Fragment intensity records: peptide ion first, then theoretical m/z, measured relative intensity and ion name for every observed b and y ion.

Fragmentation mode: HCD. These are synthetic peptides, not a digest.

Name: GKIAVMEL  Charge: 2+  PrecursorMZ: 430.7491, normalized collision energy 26
132.102,100 y1
186.124,23 b2
261.145,18 y2
299.208,10 b3
300.681,2 b6^2
365.202,3 b7^2
370.245,25 b4
392.185,23 y3
469.313,66 b5
491.253,4 y4
600.354,62 b6
675.375,2 y6
729.396,67 b7

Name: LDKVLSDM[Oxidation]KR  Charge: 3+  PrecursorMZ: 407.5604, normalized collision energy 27
152.111,1 y2^2
175.119,11 y1
225.628,60 y3^2
229.118,17 b2
283.142,4 y4^2
303.214,6 y2
326.658,10 y5^2
328.703,1 b6^2
357.213,6 b3
383.200,18 y6^2
432.734,26 y7^2
450.249,8 y3
456.282,20 b4
496.781,62 y8^2
554.295,100 y9^2
565.276,10 y4
569.366,5 b5
652.308,31 y5
656.398,1 b6
765.392,33 y6
771.425,8 b7
864.461,16 y7

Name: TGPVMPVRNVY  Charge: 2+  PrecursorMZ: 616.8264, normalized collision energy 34
159.076,4 b2
182.081,8 y1
256.129,15 b3
281.150,1 y2
355.198,12 b4
374.211,4 y6^2
419.734,1 b8^2
439.731,1 y7^2
476.755,1 b9^2
486.238,4 b5
537.792,3 y9^2
551.294,4 y4
650.362,3 y5
747.415,100 y6
838.460,1 b8
878.455,46 y7
952.503,2 b9
977.524,11 y8
1051.572,1 b10
1074.576,3 y9
1131.598,1 y10

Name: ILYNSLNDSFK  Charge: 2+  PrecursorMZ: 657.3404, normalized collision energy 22
147.113,3 y1
227.175,79 b2
294.181,3 y2
381.213,4 y3
390.239,12 b3
462.725,1 y8^2
496.240,3 y4
504.282,6 b4
544.256,39 y9^2
591.314,4 b5
600.798,13 y10^2
610.283,12 y5
704.398,2 b6
723.367,12 y6
810.399,23 y7
818.441,1 b7
924.442,37 y8
933.468,1 b8
1020.500,1 b9
1087.505,100 y9
1167.568,1 b10
1200.589,10 y10